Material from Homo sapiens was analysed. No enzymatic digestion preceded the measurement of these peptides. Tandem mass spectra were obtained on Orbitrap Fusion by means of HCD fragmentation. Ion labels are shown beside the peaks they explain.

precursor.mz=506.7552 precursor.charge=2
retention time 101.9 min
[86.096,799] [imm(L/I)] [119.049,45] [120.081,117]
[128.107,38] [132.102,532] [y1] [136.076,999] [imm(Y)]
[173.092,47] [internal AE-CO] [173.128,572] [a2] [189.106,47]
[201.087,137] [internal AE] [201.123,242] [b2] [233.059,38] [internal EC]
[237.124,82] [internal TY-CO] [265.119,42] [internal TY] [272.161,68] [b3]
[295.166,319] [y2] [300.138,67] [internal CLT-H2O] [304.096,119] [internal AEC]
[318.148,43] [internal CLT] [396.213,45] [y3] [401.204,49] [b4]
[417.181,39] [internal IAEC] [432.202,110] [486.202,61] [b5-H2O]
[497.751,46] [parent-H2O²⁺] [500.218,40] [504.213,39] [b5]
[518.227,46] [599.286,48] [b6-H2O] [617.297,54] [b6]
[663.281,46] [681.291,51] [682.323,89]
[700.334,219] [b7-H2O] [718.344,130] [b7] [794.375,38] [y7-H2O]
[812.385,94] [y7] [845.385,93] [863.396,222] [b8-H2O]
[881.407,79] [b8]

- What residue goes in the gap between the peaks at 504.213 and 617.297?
  Subtraction gives 113.084, which matches the residue mass of leucine or isoleucine (L/I) (113.084).

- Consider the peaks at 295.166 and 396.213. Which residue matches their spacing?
  The residue mass of threonine (T) is 101.048, which matches the gap of 101.047.

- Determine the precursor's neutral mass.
  M = (m/z − 1.00728) × 2 = 1011.496 Da.

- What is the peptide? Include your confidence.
  SIAECLTYL
Certainty: high, 99%
Not ruled out: -

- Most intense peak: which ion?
  The identity of the m/z 136.076 peak is imm(Y): the immonium ion of tyrosine.

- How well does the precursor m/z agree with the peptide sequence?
  Calculation gives m/z 506.7546, hence an error of +1.1 ppm.

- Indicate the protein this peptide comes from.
  DNA damage-binding protein 1 (DDB1, Q16531), residues 309 to 317.